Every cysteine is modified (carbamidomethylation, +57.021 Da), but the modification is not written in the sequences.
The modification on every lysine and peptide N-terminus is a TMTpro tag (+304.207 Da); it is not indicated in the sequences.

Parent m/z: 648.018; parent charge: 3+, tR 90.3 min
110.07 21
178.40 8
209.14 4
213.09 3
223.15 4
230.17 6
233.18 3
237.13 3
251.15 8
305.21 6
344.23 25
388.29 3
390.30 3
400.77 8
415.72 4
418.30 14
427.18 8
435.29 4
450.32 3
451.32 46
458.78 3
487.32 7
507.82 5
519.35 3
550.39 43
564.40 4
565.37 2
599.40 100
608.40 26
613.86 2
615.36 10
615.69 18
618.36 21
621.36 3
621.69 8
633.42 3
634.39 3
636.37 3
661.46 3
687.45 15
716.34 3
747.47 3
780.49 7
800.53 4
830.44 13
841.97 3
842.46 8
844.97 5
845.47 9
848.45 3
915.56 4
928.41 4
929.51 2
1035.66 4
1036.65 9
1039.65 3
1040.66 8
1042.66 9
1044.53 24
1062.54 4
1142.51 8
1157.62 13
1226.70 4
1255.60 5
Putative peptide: IS(ph)MPDVDLHVK [99%]
Modified residues: phosphorylation on S2 | Chemical formula: C71[13C]14H143N16[15N]4O26PS | Theoretical neutral mass: 1941.0292 Da | Intensity explained: 58% | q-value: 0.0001 | Source protein: Neuroblast differentiation-associated protein AHNAK (AHNAK, Q09666) | Taxon: Homo sapiens | Neutral mass: 1941.032 Da | Order not fixed by the main ion series: S2-M3, P4-D5
Labelled peaks:
Imm-H	110.07
int HV-CO	209.14
int PD	213.09
int LH-CO	223.15
int HV	237.13
int LH	251.15
whole tag	305.21
y3++	344.23
a1+	390.30
y4++	400.77
b1+	418.30
int PDVD	427.18
y1+	451.32
b2-H3PO4+	487.32
y6++	507.82
y2+	550.39
y8++	613.86
prec-H3PO4+++	615.36
prec-H3PO4+++ iso1	615.69
b3-H3PO4+	618.36
y3+	687.45
b3+	716.34
y4+	800.53
b5-H3PO4+	830.44
y5+	915.56
b5+	928.41
b6-H3PO4+	929.51
b7-H3PO4+	1044.53
b7+	1142.51
b8-H3PO4+	1157.62
y8+	1226.70
b8+	1255.60

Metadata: This sample is of Homo sapiens origin. The study examines the dependency of acute leukemia cells on noncanonical PI3Kγ signaling, including PAK1 as a substrate, and the effects of the PI3Kγ inhibitor eganelisib. These runs are two injections of one TMTpro-18plex multiplexed phosphopeptide-enriched sample, so the conditions are mixed within each run. Sample details: extract: phosphopeptide enrichment (Fe-NTA). Enzyme used for proteolysis: trypsin. Acquired on Orbitrap Fusion Lumos with HCD.